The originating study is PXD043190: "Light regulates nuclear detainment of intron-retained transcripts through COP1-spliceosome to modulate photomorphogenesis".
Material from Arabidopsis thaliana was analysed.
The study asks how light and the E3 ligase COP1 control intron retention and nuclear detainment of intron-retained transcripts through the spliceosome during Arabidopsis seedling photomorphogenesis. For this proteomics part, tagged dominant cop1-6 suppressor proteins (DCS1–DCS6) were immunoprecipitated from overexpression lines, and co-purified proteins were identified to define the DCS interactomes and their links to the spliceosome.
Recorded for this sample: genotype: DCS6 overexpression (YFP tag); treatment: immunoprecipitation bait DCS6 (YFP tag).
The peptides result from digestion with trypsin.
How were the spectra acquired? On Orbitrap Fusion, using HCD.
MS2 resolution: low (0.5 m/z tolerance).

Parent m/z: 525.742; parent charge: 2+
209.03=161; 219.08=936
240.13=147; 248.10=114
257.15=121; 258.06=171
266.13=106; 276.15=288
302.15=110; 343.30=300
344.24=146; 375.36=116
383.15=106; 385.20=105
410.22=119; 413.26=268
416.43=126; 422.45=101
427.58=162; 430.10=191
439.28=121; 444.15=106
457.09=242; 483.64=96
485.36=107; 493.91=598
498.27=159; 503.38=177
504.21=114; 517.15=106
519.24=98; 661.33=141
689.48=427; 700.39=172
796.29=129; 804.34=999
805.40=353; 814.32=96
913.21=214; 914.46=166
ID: M(ox)VDADQVEK
Match probability: 0.99
Close rivals: -
Modified residues: oxidation on M1 | Elemental formula: C42H71N11O18S | Matched intensity: 40% | Cleavages seen: 5 of 8 | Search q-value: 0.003
Annotated peaks: 219.08 (a(2)), 276.15 (y(2)), 375.36 (y(3)), 485.36 (y(4)-H2O), 503.38 (y(4)), 689.48 (y(6)), 804.34 (y(7)), 805.40 (y(7) M+1)